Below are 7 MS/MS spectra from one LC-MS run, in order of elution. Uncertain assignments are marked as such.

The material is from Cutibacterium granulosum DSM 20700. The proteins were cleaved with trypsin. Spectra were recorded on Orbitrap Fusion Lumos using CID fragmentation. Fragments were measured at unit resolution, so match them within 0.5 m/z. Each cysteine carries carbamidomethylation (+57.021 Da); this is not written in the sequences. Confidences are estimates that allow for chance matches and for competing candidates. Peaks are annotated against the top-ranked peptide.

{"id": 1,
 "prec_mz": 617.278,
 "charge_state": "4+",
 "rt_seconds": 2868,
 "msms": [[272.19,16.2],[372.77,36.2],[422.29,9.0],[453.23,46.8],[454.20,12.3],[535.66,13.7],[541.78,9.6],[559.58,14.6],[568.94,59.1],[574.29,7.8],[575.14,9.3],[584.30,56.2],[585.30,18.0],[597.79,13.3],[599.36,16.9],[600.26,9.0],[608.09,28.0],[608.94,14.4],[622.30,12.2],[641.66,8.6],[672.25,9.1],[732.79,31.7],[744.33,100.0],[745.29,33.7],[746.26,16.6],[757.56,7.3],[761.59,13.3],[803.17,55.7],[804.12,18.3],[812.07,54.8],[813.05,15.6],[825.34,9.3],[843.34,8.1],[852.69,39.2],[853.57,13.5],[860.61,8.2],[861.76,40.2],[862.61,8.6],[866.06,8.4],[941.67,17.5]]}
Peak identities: y3 (453.23), y4 (584.30), y5 (744.33), y5(2+) (372.77), y6 (843.34), y6(2+) (422.29), b14(2+) (761.59), b15(2+) (812.07), b15(3+) (541.78), b16(2+) (861.76), b17(2+) (941.67), y2-H2O (272.19), y6-H2O (825.34), b10-H2O(2+) (574.29), b15-H2O(2+) (803.17), y3 13C (454.20), y4 13C (585.30), y5 13C (745.29)
First choice: STMHWVSAQHAVDATVCMYDR with an M+1 precursor
Match probability: 90%
Bond coverage: 5 of 20

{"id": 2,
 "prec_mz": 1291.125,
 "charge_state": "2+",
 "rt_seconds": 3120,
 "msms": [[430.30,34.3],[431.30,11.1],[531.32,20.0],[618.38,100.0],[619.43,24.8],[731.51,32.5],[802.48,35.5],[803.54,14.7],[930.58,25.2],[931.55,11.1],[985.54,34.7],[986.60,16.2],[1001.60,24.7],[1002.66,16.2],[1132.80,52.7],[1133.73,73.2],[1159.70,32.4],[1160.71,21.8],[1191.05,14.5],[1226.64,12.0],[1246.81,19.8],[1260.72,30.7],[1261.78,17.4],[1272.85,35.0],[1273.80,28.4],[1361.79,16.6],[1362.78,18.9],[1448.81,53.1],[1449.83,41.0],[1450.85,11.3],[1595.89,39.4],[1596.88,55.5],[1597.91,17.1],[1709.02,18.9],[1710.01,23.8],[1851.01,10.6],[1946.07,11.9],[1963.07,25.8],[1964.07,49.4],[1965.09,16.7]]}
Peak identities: y4 (430.30), y5 (531.32), y6 (618.38), y7 (731.51), y8 (802.48), y9 (930.58), y10 (1001.60), y12 (1159.70), y13 (1260.72), y14 (1361.79), y15 (1448.81), y16 (1595.89), y17 (1709.02), y24(2+) (1191.05), b10 (985.54), b20 (1963.07), b20-NH3 (1946.07), y4 13C (431.30), y6 13C (619.43), y8 13C (803.54), y9 13C (931.55), b10 13C (986.60), y10 13C (1002.66), y12 13C (1160.71), y13 13C (1261.78), y15 13C (1449.83), y17 13C (1710.01)
First choice: VTDPCGGGQIFSTTGTAQAISTPTGR with an M+1 precursor
Match probability: 85%
Next best: VTDPCGGGQIFSTTGTAQ(+0.98)AISTPTGR 10%
The 1 Da shift has two readings: isotope or deamidation.
Bond coverage: 14 of 25

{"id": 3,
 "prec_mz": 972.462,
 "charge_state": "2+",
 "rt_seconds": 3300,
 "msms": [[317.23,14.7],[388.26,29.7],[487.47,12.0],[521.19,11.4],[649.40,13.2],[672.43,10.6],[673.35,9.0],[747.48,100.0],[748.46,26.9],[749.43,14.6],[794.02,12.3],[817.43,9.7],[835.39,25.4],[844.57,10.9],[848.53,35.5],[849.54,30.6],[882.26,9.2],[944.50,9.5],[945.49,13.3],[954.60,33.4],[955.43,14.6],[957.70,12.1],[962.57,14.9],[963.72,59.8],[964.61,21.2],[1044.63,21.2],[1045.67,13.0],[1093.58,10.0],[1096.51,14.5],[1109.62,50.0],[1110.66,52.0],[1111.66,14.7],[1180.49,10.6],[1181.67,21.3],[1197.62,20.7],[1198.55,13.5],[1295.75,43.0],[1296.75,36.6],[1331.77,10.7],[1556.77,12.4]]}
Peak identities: y3 (317.23), y4 (388.26), y5 (487.47), y7 (747.48), y8 (848.53), y10 (1110.66), y11 (1181.67), y12 (1295.75), y14(2+) (794.02), b4 (521.19), b5 (649.40), b9 (1096.51), b10 (1197.62), b13 (1556.77), y9-H2O (945.49), y10-NH3 (1093.58), b7-NH3 (817.43), b10-NH3 (1180.49), precursor-H2O(2+) (963.72), y7 13C (748.46), y10 13C (1111.66), b10 13C (1198.55), y12 13C (1296.75)
First choice: IDEYQNAFN(+0.98)TPYVAAAR
Match probability: 55%
Next best: IDEYQN(+0.98)AFNTPYVAAAR 20%; something unlisted 25%
The doubt is over which residue is modified.

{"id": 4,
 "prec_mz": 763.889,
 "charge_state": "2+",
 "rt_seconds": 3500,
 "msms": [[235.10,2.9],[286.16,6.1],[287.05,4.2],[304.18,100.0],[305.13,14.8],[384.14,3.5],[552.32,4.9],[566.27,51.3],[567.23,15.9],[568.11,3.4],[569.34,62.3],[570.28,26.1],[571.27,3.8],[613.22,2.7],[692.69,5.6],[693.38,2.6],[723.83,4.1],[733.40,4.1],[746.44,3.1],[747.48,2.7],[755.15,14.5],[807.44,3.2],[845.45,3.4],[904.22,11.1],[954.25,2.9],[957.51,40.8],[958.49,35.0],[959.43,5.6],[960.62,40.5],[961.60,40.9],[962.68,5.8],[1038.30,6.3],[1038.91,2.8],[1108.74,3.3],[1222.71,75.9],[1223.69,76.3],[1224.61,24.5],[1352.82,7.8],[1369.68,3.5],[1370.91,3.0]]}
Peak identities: y2 (304.18), y4 (566.27), y7 (957.51), y11 (1369.68), b5 (569.34), b7 (845.45), b8 (960.62), b10 (1222.71), y2-H2O (286.16), y11-NH3 (1352.82), b5-NH3 (552.32), precursor-NH3(2+) (755.15), y4 13C (567.23), b5 13C (570.28)
First choice: RLALDYLDFDER with an M+1 precursor
Match probability: 90%
Bond coverage: 5 of 11

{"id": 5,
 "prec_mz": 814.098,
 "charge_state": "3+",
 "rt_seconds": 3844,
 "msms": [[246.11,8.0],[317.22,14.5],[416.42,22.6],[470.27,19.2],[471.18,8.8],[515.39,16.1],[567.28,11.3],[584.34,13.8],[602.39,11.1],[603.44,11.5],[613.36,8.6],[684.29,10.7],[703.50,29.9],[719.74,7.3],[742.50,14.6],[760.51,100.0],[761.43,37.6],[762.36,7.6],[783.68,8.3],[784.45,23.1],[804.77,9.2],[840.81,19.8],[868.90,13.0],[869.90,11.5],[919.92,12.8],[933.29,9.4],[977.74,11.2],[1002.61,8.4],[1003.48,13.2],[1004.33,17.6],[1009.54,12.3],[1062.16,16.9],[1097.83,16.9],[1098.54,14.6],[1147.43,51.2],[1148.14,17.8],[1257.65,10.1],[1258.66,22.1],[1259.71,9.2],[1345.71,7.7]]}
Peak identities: y2 (246.11), y3 (317.22), y4 (416.42), y5 (515.39), y6 (602.39), y7 (703.50), y8 (760.51), y10 (1002.61), b5 (470.27), b6 (584.34), b10 (1009.54), b14(2+) (684.29), b15(2+) (719.74), b17(2+) (840.81), b18(2+) (868.90), b22(2+) (1062.16), b23(2+) (1097.83), b24(2+) (1147.43), b6-NH3 (567.28), b21-H2O(2+) (1003.48), y8-H2O or y16-H2O(2+) (742.50), y8 13C (761.43)
First choice: GIVAENPEQASQAAAELGTSVVAVK with an M+1 precursor
Match probability: 65%
Next best: GIVAENPEQASQ(+0.98)AAAELGTSVVAVK 20%; something unlisted 15%
The 1 Da shift has two readings: isotope or deamidation.

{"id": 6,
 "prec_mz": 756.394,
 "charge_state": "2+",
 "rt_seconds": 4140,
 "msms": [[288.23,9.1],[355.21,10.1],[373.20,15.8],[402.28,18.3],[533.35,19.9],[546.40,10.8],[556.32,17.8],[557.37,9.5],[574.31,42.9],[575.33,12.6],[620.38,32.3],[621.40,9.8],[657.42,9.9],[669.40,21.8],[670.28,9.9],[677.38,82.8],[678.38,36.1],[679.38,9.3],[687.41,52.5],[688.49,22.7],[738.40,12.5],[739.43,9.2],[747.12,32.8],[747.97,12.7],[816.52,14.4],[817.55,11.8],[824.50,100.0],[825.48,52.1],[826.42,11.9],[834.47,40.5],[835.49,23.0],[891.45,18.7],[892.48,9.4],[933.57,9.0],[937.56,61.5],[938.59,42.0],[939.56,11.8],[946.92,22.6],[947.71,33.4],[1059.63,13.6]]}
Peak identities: y2 (288.23), y3 (402.28), y4 (533.35), y5 (620.38), y6 (677.38), y7 (824.50), y8 (937.56), b5 (574.31), b6 (687.41), b7 (834.47), b8 (891.45), b5-H2O (556.32), b6-H2O (669.40), b7-H2O (816.52), a5 (546.40), precursor-H2O(2+) (747.12), b5 13C (575.33), y5 13C (621.40), b6-H2O 13C (670.28), y6 13C (678.38), b6 13C (688.49), y7 13C (825.48), b7 13C (835.49), b8 13C (892.48), y8 13C (938.59)
First choice: VMETLIFGSMNLR with an M+1 precursor
Match probability: 99%
Bond coverage: 7 of 12

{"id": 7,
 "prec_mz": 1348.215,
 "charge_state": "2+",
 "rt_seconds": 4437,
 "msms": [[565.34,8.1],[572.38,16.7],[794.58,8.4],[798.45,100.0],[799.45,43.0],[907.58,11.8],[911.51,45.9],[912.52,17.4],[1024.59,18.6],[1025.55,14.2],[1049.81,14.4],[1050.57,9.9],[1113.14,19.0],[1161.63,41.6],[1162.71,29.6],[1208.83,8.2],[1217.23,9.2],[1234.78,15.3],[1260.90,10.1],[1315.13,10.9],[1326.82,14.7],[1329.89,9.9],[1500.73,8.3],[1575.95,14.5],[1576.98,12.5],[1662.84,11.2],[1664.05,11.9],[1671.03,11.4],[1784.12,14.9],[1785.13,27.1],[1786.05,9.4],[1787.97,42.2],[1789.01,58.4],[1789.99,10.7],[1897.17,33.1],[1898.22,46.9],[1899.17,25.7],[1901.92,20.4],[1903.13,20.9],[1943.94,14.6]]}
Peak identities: y4 (572.38), y6 (798.45), y7 (911.51), y8 (1024.59), y9 (1161.63), y13 (1575.95), y15 (1787.97), y16 (1901.92), b8 (907.58), b15 (1671.03), b16 (1784.12), b17 (1897.17), b22(2+) or y10 (1260.90), b12-H2O or y11-H2O (1329.89), y6 13C (799.45), y7 13C (912.52), y8 13C (1025.55), y9 13C (1162.71), y13 13C (1576.98), b17 13C (1898.22)
First choice: VEPLLQLNPDEVSVHLLPESYFR with an M+1 precursor
Match probability: 90%
Bond coverage: 8 of 22